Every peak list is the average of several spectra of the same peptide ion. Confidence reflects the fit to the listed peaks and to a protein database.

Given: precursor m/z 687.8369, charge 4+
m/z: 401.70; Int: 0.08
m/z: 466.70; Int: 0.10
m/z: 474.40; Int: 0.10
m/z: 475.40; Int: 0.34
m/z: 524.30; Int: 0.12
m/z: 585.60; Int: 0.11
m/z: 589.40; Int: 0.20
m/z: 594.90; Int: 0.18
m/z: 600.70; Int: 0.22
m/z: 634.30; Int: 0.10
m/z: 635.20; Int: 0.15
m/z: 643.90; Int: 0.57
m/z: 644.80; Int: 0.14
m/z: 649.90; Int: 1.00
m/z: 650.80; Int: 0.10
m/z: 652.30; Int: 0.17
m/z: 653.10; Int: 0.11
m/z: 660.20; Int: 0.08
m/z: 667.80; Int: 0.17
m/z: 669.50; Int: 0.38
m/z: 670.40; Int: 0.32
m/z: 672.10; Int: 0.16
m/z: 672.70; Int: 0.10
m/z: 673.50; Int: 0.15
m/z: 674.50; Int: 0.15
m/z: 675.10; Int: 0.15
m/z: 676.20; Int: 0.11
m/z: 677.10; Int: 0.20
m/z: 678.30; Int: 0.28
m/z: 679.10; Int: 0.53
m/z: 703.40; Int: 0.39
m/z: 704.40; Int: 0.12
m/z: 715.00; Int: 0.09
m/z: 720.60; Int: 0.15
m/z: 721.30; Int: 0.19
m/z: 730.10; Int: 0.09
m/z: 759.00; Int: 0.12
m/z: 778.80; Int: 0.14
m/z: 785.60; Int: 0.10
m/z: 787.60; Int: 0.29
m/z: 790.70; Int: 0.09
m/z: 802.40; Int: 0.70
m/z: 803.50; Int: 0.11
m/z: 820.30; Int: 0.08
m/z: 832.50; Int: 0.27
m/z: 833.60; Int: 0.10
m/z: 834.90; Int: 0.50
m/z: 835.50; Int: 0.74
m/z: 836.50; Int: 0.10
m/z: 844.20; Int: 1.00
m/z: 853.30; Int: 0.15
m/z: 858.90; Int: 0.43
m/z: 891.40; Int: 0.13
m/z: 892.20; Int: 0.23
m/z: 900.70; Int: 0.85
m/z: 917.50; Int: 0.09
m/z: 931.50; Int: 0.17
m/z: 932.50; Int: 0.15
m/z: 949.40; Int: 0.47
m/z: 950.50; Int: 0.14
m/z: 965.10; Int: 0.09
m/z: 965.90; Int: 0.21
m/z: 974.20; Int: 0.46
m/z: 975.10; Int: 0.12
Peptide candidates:
  QHVQDSLTSHEPVDLIM[+15.9949]VNDEVAR, probability 0.90
Formula: C115H186N34O42S
Matched intensity: 46%
Cleavages seen: 9 of 23
Protein match: Transcription elongation factor spt6 (spt6, Q09915)
Location: 758-781
Protein's organism: Schizosaccharomyces pombe
Stretches of unproven order: Q1-V13, E21-A23
Fragment ions: 474.40 (y4); 475.40 (y8^2 or b4-18); 589.40 (y5); 649.90 (b17^3); 678.30 (b6-17); 703.40 (y6); 704.40 (y6 M+1); 730.10 (b13^2); 787.60 (b14^2); 802.40 (y7); 803.50 (y7 M+1); 844.20 (b15^2); 858.90 (b23^3); 900.70 (b16^2); 931.50 (y8-18); 949.40 (y8); 950.50 (y8 M+1); 974.20 (b17^2)

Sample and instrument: Species sampled: Schizosaccharomyces pombe. Fragmented using CID. Expect fragment mass errors of up to 0.5 m/z.